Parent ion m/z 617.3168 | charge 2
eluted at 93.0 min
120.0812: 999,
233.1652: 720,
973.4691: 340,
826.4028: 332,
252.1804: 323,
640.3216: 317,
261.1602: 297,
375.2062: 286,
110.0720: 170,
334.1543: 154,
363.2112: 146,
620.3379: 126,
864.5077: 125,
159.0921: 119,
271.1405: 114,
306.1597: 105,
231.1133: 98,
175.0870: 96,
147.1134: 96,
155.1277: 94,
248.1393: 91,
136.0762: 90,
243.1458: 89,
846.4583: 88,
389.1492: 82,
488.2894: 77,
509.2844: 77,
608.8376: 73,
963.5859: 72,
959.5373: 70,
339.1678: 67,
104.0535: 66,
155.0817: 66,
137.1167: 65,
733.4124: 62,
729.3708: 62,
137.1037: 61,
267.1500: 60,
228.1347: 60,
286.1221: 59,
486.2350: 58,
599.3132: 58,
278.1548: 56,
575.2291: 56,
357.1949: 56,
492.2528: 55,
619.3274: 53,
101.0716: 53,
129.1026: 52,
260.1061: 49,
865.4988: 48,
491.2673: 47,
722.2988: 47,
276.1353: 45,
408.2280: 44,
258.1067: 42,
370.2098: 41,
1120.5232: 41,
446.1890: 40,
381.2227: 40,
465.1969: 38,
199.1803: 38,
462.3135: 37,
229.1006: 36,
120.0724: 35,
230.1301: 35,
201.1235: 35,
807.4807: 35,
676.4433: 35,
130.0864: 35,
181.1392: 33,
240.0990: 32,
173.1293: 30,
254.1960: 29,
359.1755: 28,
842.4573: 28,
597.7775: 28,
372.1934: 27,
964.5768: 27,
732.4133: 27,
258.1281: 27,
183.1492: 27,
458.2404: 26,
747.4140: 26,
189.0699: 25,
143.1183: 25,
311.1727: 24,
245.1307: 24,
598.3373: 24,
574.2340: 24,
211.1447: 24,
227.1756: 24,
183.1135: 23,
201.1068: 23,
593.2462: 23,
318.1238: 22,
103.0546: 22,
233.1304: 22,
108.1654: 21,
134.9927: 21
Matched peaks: y1 +K(+8) at 155.1277, y2 +P at 252.1804, y3 +E at 381.2227, y4 +Q at 509.2844, y5 +M at 640.3216, y6 +W at 826.4028, y7 +F at 973.4691, b2 +LF at 261.1602, b3 +F at 408.2280, y1-H2O at 137.1167, y3-H2O at 363.2112, y4-H2O at 491.2673, y4-NH3 at 492.2528, a2 at 233.1652, int. QE-H2O at 240.0990, int. QE at 258.1067, int. MQ at 260.1061, int. FW-CO at 306.1597, int. FW at 334.1543, int. MQE at 389.1492, int. WMQ at 446.1890, int. FWM at 465.1969, int. WMQE at 575.2291, Q immonium at 101.0716, M immonium at 104.0535, F immonium at 120.0812, W immonium at 159.0921
Proposed sequence: LFFWMQEPK(+8) [firm]
Error: +3.8 ppm; Explained intensity: 55%; Measured neutral mass: 1232.619 Da; Order not fixed by the main ion series: L1-F2

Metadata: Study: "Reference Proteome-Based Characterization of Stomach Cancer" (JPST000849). The sample material stems from Homo sapiens. Quantitative proteomic characterization of stomach (gastric) cancer cell lines using a SILAC-labelled reference proteome as an internal standard. Several gastric cancer cell lines (SNU-1, SNU-5, SNU-16, MKN-45, MKN-74) were analysed with replicates and peptide fractionation. Experimental condition: strain: SNU-1; material: cells; health: stomach cancer; fraction: fraction 7. The proteins had been digested by trypsin. Precursors were fragmented using HCD; instrument: Q Exactive.